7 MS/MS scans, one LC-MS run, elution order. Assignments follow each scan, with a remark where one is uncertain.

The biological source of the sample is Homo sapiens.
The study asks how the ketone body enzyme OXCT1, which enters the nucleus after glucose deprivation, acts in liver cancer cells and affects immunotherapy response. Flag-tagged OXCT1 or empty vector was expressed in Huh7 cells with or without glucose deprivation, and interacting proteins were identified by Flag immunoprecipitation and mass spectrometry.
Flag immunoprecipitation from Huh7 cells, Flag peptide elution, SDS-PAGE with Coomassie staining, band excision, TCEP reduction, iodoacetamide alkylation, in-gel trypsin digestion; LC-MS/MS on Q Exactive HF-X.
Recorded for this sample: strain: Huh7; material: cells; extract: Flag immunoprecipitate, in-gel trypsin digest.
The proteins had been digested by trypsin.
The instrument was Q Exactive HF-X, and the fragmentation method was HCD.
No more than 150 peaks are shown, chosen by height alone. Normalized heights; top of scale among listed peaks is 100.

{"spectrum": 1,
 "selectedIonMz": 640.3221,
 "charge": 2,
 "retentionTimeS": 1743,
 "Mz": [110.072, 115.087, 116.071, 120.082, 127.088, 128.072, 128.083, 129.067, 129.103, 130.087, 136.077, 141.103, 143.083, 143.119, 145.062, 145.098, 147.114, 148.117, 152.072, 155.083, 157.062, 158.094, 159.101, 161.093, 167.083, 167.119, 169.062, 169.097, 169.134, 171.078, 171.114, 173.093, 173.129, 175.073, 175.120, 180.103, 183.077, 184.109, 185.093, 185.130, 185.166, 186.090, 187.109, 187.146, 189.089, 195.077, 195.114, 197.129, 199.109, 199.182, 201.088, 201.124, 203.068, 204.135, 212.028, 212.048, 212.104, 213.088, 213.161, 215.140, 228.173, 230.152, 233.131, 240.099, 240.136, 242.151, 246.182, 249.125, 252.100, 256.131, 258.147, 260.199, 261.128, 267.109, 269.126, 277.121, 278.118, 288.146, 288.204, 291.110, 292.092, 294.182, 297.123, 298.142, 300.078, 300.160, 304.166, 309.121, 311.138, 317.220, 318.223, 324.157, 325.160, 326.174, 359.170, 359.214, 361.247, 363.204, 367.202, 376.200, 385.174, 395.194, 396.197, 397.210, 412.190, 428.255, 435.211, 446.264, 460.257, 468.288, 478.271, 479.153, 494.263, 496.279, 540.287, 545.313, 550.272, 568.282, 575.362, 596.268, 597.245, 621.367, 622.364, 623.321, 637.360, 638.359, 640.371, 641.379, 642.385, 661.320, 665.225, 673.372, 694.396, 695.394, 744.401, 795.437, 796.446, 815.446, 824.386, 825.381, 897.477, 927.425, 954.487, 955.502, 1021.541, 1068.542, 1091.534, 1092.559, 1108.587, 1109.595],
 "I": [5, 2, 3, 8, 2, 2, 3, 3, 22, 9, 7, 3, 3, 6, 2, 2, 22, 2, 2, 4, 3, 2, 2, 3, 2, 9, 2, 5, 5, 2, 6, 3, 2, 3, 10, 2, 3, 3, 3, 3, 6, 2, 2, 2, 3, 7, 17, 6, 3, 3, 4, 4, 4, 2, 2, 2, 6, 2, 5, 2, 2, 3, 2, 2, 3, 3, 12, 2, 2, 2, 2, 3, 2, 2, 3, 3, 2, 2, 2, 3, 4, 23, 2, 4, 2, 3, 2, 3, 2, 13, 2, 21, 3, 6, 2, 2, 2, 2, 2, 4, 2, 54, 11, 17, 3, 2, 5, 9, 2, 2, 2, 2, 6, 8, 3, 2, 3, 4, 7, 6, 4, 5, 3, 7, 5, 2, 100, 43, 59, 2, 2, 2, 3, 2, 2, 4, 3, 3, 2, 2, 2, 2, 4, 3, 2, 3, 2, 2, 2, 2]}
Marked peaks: y1 147.114 | y2 260.199 | y3 361.247 | y5 637.360 | y7 897.477 | y9 1068.542 | b2 212.104 | y1-18 129.103 | y1-17 130.087 | b2-17 195.077 | b3-17 309.121 | a2 184.109 | immonium Y 136.077 | y1 iso1 148.117 | y5 iso1 638.359
Proposed sequence: NPNGPYP(+15.99)YTLK
Probability correct: 0.20
Other possibilities: NPNGP(+15.99)YPYTLK, 0.15
The fragments leave the site open.

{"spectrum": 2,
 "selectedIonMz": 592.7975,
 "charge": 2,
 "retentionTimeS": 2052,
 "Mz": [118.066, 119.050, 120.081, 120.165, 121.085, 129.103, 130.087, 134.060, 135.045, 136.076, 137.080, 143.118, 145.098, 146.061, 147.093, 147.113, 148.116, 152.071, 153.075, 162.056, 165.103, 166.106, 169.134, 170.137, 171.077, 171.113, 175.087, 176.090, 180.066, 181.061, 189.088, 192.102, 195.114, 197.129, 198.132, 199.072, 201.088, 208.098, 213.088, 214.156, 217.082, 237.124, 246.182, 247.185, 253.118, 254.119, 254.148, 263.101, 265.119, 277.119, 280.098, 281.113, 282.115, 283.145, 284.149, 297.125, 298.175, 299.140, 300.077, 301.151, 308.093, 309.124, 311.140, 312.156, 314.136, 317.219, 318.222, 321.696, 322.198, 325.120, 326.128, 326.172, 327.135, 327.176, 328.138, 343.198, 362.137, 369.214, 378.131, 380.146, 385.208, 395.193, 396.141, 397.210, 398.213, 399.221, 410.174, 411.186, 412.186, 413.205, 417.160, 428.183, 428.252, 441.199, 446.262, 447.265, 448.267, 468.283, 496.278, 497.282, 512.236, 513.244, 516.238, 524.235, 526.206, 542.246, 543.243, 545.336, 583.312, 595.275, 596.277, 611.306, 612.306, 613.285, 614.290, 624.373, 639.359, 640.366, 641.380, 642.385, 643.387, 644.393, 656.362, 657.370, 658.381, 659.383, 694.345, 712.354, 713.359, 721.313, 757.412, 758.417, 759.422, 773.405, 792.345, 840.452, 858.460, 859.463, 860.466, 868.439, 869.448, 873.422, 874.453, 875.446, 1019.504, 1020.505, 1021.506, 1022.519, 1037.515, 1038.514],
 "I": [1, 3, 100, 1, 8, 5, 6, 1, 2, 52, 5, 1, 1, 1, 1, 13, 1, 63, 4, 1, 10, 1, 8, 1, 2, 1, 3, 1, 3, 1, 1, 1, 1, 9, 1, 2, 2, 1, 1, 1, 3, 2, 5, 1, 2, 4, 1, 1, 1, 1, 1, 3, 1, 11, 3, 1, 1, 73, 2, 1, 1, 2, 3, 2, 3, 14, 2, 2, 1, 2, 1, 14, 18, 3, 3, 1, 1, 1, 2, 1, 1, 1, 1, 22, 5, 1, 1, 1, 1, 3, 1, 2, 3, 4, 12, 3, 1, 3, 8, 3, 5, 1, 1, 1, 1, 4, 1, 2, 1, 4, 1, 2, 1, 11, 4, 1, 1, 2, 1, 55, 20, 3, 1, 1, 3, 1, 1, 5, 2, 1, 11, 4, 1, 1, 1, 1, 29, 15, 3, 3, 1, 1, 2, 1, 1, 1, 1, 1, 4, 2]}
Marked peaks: none made
Proposed sequence: no confident match

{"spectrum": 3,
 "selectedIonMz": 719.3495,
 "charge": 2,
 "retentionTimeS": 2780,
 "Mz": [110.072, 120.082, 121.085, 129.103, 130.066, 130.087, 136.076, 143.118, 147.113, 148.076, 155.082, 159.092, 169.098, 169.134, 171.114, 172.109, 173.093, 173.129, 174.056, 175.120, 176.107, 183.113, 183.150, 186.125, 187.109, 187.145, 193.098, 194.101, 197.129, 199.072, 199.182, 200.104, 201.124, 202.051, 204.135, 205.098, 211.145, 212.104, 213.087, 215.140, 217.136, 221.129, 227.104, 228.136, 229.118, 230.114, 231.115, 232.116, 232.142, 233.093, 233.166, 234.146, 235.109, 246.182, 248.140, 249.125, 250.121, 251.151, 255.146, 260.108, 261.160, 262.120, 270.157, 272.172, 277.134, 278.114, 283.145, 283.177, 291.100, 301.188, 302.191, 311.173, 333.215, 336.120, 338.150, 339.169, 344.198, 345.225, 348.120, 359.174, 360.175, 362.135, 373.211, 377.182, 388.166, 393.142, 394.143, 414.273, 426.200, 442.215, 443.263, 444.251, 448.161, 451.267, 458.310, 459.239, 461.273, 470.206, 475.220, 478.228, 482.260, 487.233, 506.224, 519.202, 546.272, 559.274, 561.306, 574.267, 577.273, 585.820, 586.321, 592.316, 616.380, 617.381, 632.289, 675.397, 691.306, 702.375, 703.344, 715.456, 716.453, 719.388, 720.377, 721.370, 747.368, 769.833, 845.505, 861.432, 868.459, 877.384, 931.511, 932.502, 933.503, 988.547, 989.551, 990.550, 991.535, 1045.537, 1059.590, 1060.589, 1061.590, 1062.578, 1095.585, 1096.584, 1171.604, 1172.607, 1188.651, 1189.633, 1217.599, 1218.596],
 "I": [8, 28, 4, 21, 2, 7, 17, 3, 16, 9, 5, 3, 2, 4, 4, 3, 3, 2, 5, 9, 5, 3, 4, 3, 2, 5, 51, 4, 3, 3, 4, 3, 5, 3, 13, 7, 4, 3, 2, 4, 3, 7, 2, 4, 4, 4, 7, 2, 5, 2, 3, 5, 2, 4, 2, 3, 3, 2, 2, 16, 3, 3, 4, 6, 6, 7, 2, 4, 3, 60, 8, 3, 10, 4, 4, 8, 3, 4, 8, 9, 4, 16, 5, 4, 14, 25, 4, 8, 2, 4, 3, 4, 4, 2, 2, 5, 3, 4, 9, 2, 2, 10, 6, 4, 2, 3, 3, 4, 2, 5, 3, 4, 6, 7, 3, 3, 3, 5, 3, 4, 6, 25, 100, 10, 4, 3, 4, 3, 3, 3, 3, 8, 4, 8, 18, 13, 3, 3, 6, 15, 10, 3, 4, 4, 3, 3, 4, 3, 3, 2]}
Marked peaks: y1 147.113 | y2 204.135 | y3 301.188 | y4 414.273 | y5 561.306 | y7 861.432 | y11 1217.599 | b2 278.114 | b3 393.142 | b4 506.224 | b6 691.306 | b7 877.384 | y1-18 129.103 | y1-17 130.087 | y2-18 186.125 | y2-17 187.109 | y3-18 283.177 | y10-64 1096.584 | a1 193.098 | a2 250.121 | a4 478.228 | int ANWM(+15.99) 519.202 | immonium Y 136.076 | immonium W 159.092 | a1 iso1 194.101 | y3 iso1 302.191 | b3 iso1 394.143 | y11 iso1 1218.596
Proposed sequence: (+57.02)-YGDLANWM(+15.99)IPGK
Probability correct: 0.70

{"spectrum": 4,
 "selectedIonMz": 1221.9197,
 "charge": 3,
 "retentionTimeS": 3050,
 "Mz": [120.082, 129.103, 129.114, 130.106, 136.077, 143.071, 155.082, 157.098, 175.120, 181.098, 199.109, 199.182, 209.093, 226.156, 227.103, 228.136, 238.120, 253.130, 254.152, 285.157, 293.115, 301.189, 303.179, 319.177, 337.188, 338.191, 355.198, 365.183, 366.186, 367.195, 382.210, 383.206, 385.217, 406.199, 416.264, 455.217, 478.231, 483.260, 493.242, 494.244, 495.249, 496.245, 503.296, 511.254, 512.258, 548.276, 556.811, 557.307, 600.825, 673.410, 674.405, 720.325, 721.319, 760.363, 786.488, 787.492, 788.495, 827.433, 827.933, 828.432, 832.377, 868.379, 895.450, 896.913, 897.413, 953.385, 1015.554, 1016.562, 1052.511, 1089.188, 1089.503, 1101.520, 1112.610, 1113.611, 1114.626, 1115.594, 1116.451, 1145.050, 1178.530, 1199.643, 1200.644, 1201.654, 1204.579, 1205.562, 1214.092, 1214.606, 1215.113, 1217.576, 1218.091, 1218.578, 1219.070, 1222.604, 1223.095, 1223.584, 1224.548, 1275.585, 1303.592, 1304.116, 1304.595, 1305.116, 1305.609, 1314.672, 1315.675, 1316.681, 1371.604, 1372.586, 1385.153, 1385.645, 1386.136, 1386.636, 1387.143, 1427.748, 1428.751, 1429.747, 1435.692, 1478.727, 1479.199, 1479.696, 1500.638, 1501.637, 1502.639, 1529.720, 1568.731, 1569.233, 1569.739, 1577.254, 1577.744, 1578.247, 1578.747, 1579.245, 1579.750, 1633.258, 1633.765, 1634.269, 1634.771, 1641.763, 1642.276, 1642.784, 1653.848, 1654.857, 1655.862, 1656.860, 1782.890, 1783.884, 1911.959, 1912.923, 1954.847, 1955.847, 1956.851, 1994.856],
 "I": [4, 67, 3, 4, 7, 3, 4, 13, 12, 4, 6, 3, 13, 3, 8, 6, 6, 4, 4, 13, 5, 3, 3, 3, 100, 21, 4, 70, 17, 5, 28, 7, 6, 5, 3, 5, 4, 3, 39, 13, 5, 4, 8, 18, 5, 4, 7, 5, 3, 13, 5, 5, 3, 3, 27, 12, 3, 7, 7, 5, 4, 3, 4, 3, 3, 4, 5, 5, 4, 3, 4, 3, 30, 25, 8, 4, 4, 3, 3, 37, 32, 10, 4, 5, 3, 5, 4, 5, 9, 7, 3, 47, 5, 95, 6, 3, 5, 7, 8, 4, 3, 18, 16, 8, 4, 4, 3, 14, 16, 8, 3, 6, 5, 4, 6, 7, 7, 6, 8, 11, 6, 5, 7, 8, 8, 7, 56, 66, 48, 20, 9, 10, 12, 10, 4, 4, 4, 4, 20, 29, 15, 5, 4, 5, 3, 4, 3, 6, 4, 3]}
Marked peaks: y1 175.120 | y2 303.179 | y3 416.264 | y4 503.296 | y6 673.410 | y7 786.488 | y10 1015.554 | y11 1112.610 | y11(2+) 556.811 | y12 1199.643 | y13 1314.672 | y14 1427.748 | y16 1653.848 | y16(2+) 827.433 | y17 1782.890 | y18 1911.959 | y22(2+) 1217.576 | y24(2+) 1303.592 | y25(2+) 1385.153 | y29(2+) 1577.254 | b2 227.103 | b5 511.254 | b9 895.450 | y29-17(2+) 1568.731 | b2-18 209.093 | b4-18 365.183 | b5-18 493.242 | b16-17(2+) 868.379 | b22-17(2+) 1224.548 | a2 199.109 | a5 483.260 | int PGV 254.152 | int GVQ 285.157 | int PGVQ 382.210 | int PEID 455.217 | int PTSVY 548.276 | immonium F 120.082 | immonium R 129.114 | immonium Y 136.077 | b4-18 iso1 366.186 | b5-18 iso1 494.244 | b5-18 iso2 495.249 | b5 iso1 512.258 | y7 iso1 787.492 | y7 iso2 788.495 | y16(2+) iso1 827.933 | y16(2+) iso2 828.432 | y10 iso1 1016.562 | y11 iso1 1113.611 | y12 iso1 1200.644 | y12 iso2 1201.654 | y13 iso1 1315.675 | y13 iso2 1316.681 | y14 iso1 1428.751 | y14 iso2 1429.747 | y29-17(2+) iso1 1569.233 | y29-17(2+) iso2 1569.739 | y16 iso1 1654.857 | y16 iso2 1655.862 | y16 iso3 1656.860 | y17 iso1 1783.884
Proposed sequence: EPGVQPTSVYGDFSC(+57.02)KEEPEIDSPGGDIGLSLQR
Probability correct: 0.99
Modifications: carbamidomethylation on C15
Calculated monoisotopic mass: 3662.7046 Da
Intensity explained: 43%
Bond coverage: 19 of 33
Termini: one end was not made by the enzyme

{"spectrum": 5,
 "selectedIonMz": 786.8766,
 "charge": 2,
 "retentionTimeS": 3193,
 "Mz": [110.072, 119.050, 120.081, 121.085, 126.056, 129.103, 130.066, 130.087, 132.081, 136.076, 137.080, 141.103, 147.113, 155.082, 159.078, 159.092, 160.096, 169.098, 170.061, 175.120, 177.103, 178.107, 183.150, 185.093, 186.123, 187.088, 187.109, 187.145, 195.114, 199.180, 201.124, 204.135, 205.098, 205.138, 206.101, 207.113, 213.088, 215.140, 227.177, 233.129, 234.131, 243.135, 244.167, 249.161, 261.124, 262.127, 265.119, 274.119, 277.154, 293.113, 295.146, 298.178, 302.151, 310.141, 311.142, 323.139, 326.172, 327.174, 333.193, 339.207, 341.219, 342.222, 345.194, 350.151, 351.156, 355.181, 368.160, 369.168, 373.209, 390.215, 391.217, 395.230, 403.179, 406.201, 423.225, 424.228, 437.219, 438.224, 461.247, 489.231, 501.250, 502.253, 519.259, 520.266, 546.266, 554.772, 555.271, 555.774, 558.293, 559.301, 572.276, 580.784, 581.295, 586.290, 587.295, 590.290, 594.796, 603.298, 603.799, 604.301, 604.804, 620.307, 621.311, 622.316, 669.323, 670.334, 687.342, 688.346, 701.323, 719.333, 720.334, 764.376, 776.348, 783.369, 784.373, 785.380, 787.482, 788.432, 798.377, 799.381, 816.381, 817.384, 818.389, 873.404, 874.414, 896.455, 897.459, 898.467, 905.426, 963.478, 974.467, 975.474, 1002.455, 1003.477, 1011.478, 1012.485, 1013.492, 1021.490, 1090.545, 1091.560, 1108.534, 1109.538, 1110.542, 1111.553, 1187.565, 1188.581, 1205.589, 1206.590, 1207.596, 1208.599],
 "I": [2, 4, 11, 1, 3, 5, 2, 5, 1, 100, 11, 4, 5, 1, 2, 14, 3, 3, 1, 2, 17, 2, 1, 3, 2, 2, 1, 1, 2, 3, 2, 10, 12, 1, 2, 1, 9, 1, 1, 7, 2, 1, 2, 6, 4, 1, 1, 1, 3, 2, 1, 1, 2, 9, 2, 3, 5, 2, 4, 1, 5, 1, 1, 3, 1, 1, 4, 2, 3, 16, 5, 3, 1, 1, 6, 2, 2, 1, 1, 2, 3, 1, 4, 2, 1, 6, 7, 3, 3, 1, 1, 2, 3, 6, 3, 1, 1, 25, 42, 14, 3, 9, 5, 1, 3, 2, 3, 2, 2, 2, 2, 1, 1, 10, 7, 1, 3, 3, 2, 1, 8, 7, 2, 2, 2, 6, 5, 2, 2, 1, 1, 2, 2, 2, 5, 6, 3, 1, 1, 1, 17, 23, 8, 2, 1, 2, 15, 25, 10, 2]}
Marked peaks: y1 147.113 | y2 333.193 | y3 519.259 | y4 620.307 | y5 783.369 | y6 896.455 | y7 1011.478 | y8 1108.534 | y8(2+) 554.772 | y9 1205.589 | y9(2+) 603.298 | b2 205.098 | b3 368.160 | y1-18 129.103 | y1-17 130.087 | y3-18 501.250 | b2-18 187.088 | b3-18 350.151 | a2 177.103 | int PD-28 185.093 | int PP 195.114 | int PD 213.088 | int YP-28 233.129 | int IY-28 249.161 | int YP 261.124 | int YT 265.119 | int IY 277.154 | int PPD 310.141 | int FY 311.142 | int PDI 326.172 | int PPDI 423.225 | int PPDIY 586.290 | int PPDIYT 687.342 | int PDIYTE(+57.02) 776.348 | immonium F 120.081 | immonium Y 136.076 | immonium W 159.092 | immonium F iso1 121.085 | immonium Y iso1 137.080 | immonium W iso1 160.096 | a2 iso1 178.107 | b2 iso1 206.101 | int YP-28 iso1 234.131 | int YP iso1 262.127 | int PDI iso1 327.174 | b3-18 iso1 351.156 | b3 iso1 369.168 | int PPDI iso1 424.228 | y3-18 iso1 502.253 | y3 iso1 520.266 | y8(2+) iso1 555.271 | y8(2+) iso2 555.774 | int PPDIY iso1 587.295 | y4 iso1 621.311 | y4 iso2 622.316 | int PPDIYT iso1 688.346 | y5 iso1 784.373 | y5 iso2 785.380 | y6 iso1 897.459 | y6 iso2 898.467 | y8 iso1 1109.538 | y8 iso2 1110.542 | y8 iso3 1111.553
Proposed sequence: GFYPPDIYTE(+57.02)WK
Probability correct: 0.55
Other possibilities: GFYPPDIYTEWK(+57.02), 0.20
The fragments leave the site open.

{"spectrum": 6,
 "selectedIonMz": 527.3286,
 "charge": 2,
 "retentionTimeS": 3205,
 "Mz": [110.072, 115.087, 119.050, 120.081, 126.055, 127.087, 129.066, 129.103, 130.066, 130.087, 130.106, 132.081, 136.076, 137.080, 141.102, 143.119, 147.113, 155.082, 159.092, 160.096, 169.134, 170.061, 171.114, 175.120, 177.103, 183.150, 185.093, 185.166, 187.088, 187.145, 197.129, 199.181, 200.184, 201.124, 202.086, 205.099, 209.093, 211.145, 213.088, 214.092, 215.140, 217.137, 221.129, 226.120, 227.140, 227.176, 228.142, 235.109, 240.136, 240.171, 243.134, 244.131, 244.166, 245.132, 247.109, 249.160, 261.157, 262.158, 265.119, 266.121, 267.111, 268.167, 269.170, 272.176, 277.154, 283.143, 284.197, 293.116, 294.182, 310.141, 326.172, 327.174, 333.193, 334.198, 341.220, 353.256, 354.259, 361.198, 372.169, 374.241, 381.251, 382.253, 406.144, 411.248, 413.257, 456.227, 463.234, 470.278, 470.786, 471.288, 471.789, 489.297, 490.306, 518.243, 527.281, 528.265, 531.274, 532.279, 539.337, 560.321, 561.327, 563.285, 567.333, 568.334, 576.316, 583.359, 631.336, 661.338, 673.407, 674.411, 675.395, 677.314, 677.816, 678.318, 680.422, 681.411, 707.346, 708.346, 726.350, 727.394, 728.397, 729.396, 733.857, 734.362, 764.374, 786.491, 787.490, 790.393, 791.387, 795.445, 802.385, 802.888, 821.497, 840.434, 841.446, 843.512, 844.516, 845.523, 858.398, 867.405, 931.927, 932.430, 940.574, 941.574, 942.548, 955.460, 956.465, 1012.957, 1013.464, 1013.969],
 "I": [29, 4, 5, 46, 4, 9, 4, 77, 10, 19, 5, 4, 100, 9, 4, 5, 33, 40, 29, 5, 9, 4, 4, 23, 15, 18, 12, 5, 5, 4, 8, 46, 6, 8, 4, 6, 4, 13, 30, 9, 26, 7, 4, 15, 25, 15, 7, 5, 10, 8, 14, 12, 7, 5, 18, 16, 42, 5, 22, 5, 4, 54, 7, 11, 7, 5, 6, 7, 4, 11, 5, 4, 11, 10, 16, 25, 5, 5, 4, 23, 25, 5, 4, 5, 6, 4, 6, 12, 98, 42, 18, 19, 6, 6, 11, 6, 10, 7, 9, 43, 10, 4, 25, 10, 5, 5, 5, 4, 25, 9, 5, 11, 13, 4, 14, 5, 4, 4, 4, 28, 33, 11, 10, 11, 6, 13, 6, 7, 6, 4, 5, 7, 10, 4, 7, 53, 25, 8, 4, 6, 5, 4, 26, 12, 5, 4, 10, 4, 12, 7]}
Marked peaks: y1 147.113 | y2 261.157 | y3 374.241 | y4 560.321 | y5 673.407 | y6 786.491 | y7 843.512 | y8(2+) 470.786 | b2 211.145 | b3 268.167 | b4 381.251 | b6 680.422 | y1-18 129.103 | y1-17 130.087 | y2-17 244.131 | a2 183.150 | a3 240.171 | a4 353.256 | int GLI 284.197 | int LIW 413.257 | int GLIW 470.278 | int PGLIW 567.333 | immonium W 159.092 | y1-18 iso1 130.106 | immonium W iso1 160.096 | y2 iso1 262.158 | b3 iso1 269.170 | a4 iso1 354.259 | b4 iso1 382.253 | y8(2+) iso1 471.288 | y8(2+) iso2 471.789 | y4 iso1 561.327 | int PGLIW iso1 568.334 | y5 iso1 674.411 | y6 iso1 787.490 | y7 iso1 844.516 | y7 iso2 845.523
Proposed sequence: IPGLIWINK
Probability correct: 0.99
Modifications: none
Calculated monoisotopic mass: 1052.6383 Da
Intensity explained: 41%
Bond coverage: 8 of 8
Termini: one end was not made by the enzyme

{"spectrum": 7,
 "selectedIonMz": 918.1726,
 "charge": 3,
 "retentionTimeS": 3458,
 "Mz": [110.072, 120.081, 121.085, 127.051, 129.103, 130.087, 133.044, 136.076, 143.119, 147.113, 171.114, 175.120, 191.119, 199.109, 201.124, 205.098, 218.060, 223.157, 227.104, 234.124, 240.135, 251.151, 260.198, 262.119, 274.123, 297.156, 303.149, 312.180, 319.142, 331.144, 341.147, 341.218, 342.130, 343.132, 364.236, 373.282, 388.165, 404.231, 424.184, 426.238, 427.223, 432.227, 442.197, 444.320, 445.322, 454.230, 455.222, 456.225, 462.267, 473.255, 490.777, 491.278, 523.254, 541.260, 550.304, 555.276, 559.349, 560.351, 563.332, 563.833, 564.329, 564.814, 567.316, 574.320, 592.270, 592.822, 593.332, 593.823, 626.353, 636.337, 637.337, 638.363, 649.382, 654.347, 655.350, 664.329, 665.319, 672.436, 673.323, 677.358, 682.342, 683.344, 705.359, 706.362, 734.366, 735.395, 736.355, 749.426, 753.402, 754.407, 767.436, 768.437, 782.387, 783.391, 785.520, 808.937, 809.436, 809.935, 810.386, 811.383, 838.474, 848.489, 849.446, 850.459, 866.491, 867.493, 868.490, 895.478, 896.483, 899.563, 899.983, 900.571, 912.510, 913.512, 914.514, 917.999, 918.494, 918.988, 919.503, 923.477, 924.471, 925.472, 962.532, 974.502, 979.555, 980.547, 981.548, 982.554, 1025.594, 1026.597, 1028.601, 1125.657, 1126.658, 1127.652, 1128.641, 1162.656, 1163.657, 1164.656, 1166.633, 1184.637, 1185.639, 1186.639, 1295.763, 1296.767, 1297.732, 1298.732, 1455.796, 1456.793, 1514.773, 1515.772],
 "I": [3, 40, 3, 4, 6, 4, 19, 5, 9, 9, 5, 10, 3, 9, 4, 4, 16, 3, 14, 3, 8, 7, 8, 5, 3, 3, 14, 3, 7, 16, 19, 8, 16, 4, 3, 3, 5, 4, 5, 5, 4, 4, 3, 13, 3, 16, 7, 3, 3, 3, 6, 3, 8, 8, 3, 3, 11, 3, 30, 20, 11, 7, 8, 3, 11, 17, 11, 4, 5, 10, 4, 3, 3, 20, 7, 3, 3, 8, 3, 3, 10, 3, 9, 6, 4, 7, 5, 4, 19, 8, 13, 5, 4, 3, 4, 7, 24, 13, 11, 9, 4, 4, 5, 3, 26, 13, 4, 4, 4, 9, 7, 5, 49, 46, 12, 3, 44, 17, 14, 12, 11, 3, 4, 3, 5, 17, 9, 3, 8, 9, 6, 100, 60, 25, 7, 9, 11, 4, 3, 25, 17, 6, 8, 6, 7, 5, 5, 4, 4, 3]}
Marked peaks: y1 147.113 | y2 260.198 | y3 373.282 | y4 444.320 | y5 559.349 | y6 672.436 | y7 785.520 | y8 899.563 | y9 1028.601 | y10 1125.657 | y10(2+) 563.332 | y12 1295.763 | y13 1455.796 | b5 454.230 | b6 555.276 | b7 654.347 | b8 767.436 | b9 866.491 | b11 980.547 | b13 1184.637 | b14 1297.732 | b16 1514.773 | y1-18 129.103 | y1-17 130.087 | b7-18 636.337 | b8-18 749.426 | b9-18 848.489 | b11-18 962.532 | b13-18 1166.633 | a5 426.238 | a7 626.353 | prec-17(3+) 912.510 | int GL-28 143.119 | int GL 171.114 | int PE-28 199.109 | int TV 201.124 | int GF 205.098 | int C(+57.02)G 218.060 | int PE 227.104 | int GGF 262.119 | int LC(+57.02) 274.123 | int GGFG 319.142 | int GLC(+57.02) 331.144 | int PEN 341.147 | int NLI 341.218 | int GLC(+57.02)G 388.165 | int PDGAT 442.197 | int PDGATV 541.260 | int PENLI 567.316 | int PENLID 682.342 | immonium F 120.081 | immonium C(cam) 133.044 | immonium F iso1 121.085 | y4 iso1 445.322 | y5 iso1 560.351 | y10(2+) iso1 563.833 | b7-18 iso1 637.337 | b7 iso1 655.350 | int PENLID iso1 683.344 | b8 iso1 768.437 | b9 iso1 867.493 | b9 iso2 868.490 | y8 iso1 900.571 | b11 iso1 981.548 | b11 iso2 982.554 | y10 iso1 1126.658 | y10 iso2 1127.652 | b13 iso1 1185.639 | b13 iso2 1186.639 | y12 iso1 1296.767 | b14 iso1 1298.732 | y13 iso1 1456.793 | b16 iso1 1515.772
Proposed sequence: IPDGATVLVGGFGLC(+57.02)GIPENLIDALLK
Probability correct: 0.95
Modifications: carbamidomethylation on C15
Calculated monoisotopic mass: 2751.4881 Da
Intensity explained: 59%
Bond coverage: 20 of 26
Termini: one end was not made by the enzyme